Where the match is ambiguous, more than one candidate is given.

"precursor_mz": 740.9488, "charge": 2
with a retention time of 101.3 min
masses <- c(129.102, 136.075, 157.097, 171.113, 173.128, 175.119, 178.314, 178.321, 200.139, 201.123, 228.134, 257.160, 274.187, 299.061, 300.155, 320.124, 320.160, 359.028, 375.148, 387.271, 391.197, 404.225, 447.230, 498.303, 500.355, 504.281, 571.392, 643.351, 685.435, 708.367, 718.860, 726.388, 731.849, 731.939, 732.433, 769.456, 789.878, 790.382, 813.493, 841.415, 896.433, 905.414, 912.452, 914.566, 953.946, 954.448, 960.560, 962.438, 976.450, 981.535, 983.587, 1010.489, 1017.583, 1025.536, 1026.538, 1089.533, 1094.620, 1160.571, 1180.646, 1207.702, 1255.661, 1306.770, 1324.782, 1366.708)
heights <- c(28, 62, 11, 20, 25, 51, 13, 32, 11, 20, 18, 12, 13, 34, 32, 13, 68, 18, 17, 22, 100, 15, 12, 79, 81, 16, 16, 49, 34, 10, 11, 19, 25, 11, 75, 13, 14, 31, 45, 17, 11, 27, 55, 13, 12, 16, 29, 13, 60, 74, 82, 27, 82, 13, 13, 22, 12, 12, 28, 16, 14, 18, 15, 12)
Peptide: RLLDLSAPDIIVR
Conf.: 0.99
Molecular formula: C66H117N19O19 | Calculated monoisotopic mass: 1479.8773 Da | Error: +3.9 ppm | Matched intensity: 31% | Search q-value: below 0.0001 | Neutral mass: 1479.883 Da
Matched peaks:
mz,ion
983.587,y9
500.355,y4
498.303,b4
732.433,precursor-NH3 2+
981.535,b9
175.119,y1
387.271,y3
1306.770,b12
1207.702,b11
1324.782,y12
274.187,y2
769.456,b7
1094.620,b10
257.160,y2-NH3
731.939,precursor-H2O 2+

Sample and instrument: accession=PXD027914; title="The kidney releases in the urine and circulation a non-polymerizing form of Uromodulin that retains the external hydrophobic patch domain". Experimental condition: organism: Homo sapiens; method: Orbitrap Fusion Lumos, trypsin digest, EThcD. Protease: trypsin. Fragmentation was done with HCD.